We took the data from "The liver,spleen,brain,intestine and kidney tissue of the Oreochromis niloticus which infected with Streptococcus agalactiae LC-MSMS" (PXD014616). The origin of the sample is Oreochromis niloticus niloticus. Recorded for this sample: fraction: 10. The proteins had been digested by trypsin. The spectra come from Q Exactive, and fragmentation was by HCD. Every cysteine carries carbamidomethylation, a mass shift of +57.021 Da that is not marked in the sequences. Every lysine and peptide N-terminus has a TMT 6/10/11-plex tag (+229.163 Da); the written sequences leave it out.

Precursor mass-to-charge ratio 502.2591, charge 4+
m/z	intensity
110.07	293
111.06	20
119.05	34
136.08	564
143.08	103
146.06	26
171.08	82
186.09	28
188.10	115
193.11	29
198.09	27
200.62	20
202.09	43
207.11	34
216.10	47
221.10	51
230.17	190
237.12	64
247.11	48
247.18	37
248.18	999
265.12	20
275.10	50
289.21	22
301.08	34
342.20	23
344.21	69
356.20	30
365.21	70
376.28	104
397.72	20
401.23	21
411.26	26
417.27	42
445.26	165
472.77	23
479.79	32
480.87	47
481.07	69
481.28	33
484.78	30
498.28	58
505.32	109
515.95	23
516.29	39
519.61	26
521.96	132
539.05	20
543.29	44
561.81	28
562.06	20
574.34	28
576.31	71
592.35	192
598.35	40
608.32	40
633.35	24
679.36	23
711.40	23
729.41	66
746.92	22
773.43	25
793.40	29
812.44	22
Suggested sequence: NTYANLSHM[+15.9949]HSEK
Confidence in the match: secure
PTMs: oxidation on M9; Chemical formula: C80[13C]8H138N22[15N]2O27S; Calculated monoisotopic mass: 2005.0093 Da; Mass error: -1.0 ppm; Cleavages seen: 9 of 12; Source protein: Hemoglobin subunit epsilon 1 (HBE1, A0A669DNM1); Species: Oreochromis niloticus
Peak identities: imm. H = 110.07, imm. Y = 136.08, whole tag = 230.17, b1 = 344.21, y4-18(2+) = 356.20, y4(2+) = 365.21, y1 = 376.28, a2 = 417.27, b2 = 445.26, y2 = 505.32, y3-18 = 574.34, y3 = 592.35, b3 = 608.32, b4 = 679.36, y4-18 = 711.40, y4 = 729.41, b5 = 793.40, y5-64 = 812.44